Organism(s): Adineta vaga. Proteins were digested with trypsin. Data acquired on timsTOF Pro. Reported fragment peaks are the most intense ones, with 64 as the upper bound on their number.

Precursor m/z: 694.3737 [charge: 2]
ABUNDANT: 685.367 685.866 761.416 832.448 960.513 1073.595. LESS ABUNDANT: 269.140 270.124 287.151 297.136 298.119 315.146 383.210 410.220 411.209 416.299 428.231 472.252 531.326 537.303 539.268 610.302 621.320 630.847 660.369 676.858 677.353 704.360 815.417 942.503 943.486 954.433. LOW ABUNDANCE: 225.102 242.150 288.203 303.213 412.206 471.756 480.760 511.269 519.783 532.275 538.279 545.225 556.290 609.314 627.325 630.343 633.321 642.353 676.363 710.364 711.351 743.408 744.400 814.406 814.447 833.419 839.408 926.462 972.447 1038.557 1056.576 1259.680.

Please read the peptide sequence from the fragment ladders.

Precursor m/z 694.3737 at 2+ works out to 1386.733 Da neutral mass.

Starting from water plus a proton (19.018), the y series reads from the C-terminus:
y2 303.213: +284.195 = perhaps K + R (order unknown)
y3 416.299: +113.086 = L/I
y4 531.326: +115.027 = D
y5 660.369: +129.043 = E
y6 761.416: +101.047 = T
y7 832.448: +71.032 = A
y8 960.513: +128.065 = Q
y9 1073.595: +113.082 = L/I
y10 1259.680: +186.085 = W
The gap from the last y ion to the whole peptide (MH+) is 128.06, which corresponds to Q

b ladder as read from the N-terminus, with a proton (1.007) as the base:
b2 315.146: +314.139 = perhaps Q + W (order unknown)
b3 428.231: +113.085 = L/I
b4 556.290: +128.059 = Q
b5 627.325: +71.035 = A
b ion 972.447: +345.122 = a gap of unknown composition
Going from the last b ion to the whole peptide (MH+ minus water): 397.28 = a gap of unknown composition

From these steps alone: QWLQATEDL<284.195>. Each L may be isoleucine.

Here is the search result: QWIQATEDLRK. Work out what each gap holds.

284.195 = RK (calculated 284.196)
The peptide's calculated mass is 1386.726 Da.

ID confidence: very strong
Peak identities:
y2+	303.21
y3+	416.30
y4+	531.33
y5+	660.37
y6+	761.42
y7+	832.45
y8+	960.51
y8++	480.76
y9+	1073.60
y9++	537.30
y10+	1259.68
y10++	630.34
b2+	315.15
b3+	428.23
b4+	556.29
b5+	627.33
b8+	972.45
b10++	621.32
y5-H2O+	642.35
y6-H2O+	743.41
y7-H2O+	814.45
y8-H2O+	942.50
y8-NH3+	943.49
y8-H2O++	471.76
y8-NH3++	472.25
y9-NH3+	1056.58
b2-H2O+	297.14
b2-NH3+	298.12
b3-H2O+	410.22
b3-NH3+	411.21
b4-H2O+	538.28
b4-NH3+	539.27
b5-H2O+	609.31
b5-NH3+	610.30
b6-H2O+	710.36
b6-NH3+	711.35
b7-H2O+	839.41
b8-H2O+	954.43
a2+	287.15
parent-H2O++	685.37
parent-NH3++	685.87
IQ internal	242.15
y10++ M+1	630.85